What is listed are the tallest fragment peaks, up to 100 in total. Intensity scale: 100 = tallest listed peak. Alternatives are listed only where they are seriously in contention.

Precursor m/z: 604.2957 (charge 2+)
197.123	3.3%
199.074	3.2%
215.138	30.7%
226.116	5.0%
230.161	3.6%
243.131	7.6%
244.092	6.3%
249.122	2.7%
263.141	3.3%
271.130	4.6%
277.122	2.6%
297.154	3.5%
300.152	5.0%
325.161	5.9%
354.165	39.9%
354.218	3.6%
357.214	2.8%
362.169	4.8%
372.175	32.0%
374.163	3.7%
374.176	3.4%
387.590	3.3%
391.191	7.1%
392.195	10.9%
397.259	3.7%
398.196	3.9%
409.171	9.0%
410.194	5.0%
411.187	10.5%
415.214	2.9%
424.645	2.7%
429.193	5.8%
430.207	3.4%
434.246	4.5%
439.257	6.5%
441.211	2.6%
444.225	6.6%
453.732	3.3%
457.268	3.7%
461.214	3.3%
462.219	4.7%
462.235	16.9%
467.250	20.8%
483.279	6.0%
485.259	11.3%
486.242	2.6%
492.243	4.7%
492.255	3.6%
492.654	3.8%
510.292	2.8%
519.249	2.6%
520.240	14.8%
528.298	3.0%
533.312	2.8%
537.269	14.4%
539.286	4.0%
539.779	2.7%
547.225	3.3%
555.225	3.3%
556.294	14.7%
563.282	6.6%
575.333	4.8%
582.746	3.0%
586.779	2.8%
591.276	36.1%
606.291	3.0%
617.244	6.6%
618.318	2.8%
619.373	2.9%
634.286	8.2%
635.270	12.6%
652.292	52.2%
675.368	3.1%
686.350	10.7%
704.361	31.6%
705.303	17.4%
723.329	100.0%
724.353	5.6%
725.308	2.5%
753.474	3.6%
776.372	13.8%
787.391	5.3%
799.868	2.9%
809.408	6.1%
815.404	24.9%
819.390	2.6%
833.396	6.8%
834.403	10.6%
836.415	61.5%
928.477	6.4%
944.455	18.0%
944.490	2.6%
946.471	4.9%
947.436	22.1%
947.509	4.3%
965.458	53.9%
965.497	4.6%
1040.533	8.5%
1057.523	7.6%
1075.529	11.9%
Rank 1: EIELADKFEN, 0.99
Mods: none
Chemical formula: C53H82N12O20
Monoisotopic mass: 1206.5768 Da
Precursor error: +0.0 ppm
Matched intensity: 58%
Bonds covered: 8 of 9
Protein match: Chaperonin GroEL (groEL, B8H163)
Organism: Caulobacter vibrioides
Neutral mass: 1206.577 Da
Termini: one end was not made by the enzyme
Stretches of unproven order: F8-E9
Matched peaks:
  409.171 y3
  537.269 y4
  652.292 y5
  723.329 y6
  362.169 y6^2+
  836.415 y7
  965.458 y8
  539.779 y9^2+
  243.131 b2
  372.175 b3
  485.259 b4
  556.294 b5
  1075.529 b9
  244.092 y2-H2O
  519.249 y4-H2O
  520.240 y4-NH3
  634.286 y5-H2O
  635.270 y5-NH3
  819.390 y7-NH3
  410.194 y7-NH3^2+
  947.436 y8-H2O
  354.165 b3-H2O
  467.250 b4-H2O
  928.477 b8-H2O
  1057.523 b9-H2O
  215.138 a2
  457.268 a4
  528.298 a5
  300.152 internal LAD
  462.235 internal ADKF

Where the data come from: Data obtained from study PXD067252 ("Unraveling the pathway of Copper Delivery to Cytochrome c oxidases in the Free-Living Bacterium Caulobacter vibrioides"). The sample is from Caulobacter vibrioides NA1000. Sample details: strain: NA1000; material: whole cells. Proteolytic enzyme: trypsin. Data acquired on timsTOF Pro.